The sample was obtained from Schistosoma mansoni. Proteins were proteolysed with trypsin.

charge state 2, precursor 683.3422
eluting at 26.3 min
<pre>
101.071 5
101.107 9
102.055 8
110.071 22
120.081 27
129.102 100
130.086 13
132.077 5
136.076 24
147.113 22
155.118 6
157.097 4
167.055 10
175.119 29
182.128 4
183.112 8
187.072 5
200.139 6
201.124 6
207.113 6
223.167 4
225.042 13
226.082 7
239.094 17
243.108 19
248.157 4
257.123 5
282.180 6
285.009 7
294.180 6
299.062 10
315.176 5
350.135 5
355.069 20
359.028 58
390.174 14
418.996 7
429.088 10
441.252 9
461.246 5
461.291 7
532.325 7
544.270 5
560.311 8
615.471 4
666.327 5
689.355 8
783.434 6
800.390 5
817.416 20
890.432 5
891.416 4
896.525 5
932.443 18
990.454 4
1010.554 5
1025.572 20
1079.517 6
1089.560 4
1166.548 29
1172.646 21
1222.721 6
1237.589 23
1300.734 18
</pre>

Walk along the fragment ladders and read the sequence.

A neutral mass of 1364.670 Da follows from the precursor at m/z 683.3422 with charge 2+.

y ladder, starting at 19.018 for water plus a proton, read from the C-terminus:
y1 175.119: +156.101 = R
y ion 461.246: +286.127 = a gap, not read here
y ion 560.311: +99.065 = V
y ion 689.355: +129.044 = E
y ion 817.416: +128.061 = Q
y ion 932.443: +115.027 = D
y ion 1079.517: +147.074 = F
y ion 1166.548: +87.031 = S
y ion 1237.589: +71.041 = A
Last y ion to MH+: 128.09 = K

These steps get as far as KASFDQEV(286.127 Da)R, leaving the gaps open.

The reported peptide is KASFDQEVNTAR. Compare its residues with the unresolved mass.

286.127 = NTA (calculated 286.128)
Total: 1364.668 Da calculated, 1364.670 Da from the precursor.

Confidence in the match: 99%
Interpreted peaks: 101.071 Imm-Q, 101.107 a1, 102.055 Imm-E, 120.081 Imm-F, 175.119 y1, 182.128 b2-18, 183.112 b2-17, 200.139 b2, 350.135 internal-SFD, 461.246 y4, 560.311 y5, 689.355 y6, 800.390 y7-17, 817.416 y7, 932.443 y8, 1079.517 y9, 1166.548 y10, 1237.589 y11